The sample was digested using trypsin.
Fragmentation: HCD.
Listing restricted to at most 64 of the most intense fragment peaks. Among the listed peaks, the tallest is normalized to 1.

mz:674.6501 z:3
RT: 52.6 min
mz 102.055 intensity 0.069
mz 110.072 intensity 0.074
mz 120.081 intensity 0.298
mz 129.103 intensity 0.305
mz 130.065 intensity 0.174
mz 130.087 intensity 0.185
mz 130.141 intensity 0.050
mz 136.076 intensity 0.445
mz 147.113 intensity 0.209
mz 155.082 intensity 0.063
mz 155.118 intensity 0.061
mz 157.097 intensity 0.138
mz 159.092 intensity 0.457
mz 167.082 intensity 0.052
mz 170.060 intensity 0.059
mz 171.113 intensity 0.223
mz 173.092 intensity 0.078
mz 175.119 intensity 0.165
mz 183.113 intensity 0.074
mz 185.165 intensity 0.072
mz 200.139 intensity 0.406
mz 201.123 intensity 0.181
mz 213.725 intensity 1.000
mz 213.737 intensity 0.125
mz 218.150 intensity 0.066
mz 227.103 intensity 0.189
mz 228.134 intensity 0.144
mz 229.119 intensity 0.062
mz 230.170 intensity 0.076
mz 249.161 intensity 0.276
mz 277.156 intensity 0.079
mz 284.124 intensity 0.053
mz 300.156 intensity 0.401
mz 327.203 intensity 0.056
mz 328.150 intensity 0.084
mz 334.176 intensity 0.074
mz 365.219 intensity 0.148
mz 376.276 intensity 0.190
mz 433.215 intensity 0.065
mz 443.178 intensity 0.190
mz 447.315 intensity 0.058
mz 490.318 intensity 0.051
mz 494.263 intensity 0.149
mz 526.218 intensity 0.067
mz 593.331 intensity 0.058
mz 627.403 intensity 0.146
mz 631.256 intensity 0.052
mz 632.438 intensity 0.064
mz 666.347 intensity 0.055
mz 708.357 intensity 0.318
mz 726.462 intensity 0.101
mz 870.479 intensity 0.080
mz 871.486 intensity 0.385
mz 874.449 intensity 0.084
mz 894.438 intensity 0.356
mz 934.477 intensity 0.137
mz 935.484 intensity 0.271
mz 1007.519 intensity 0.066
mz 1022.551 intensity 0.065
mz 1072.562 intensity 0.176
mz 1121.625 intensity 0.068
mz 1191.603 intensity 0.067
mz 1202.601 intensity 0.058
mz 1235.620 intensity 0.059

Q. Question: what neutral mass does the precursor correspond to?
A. 2020.928 Da, where the mass equals 3 times (m/z − 1.00728).

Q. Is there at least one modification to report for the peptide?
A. No, nothing to report.

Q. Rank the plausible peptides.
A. EAPETDTSPSLWDVEFAK [99%]

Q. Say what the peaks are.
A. 147.113 y1 | 218.150 y2 | 365.219 y3 | 183.113 y3(2+) | 494.263 y4 | 593.331 y5 | 708.357 y6 | 894.438 y7 | 1007.519 y8 | 1191.603 y10 | 129.103 y1-H2O | 130.087 y1-NH3 | 200.139 y2-H2O | 201.123 y2-NH3 | 102.055 a1 | 173.092 a2 | 328.150 internal PET | 443.178 internal PETD | 631.256 internal PETDTS | 120.081 imm(F) | 159.092 imm(W)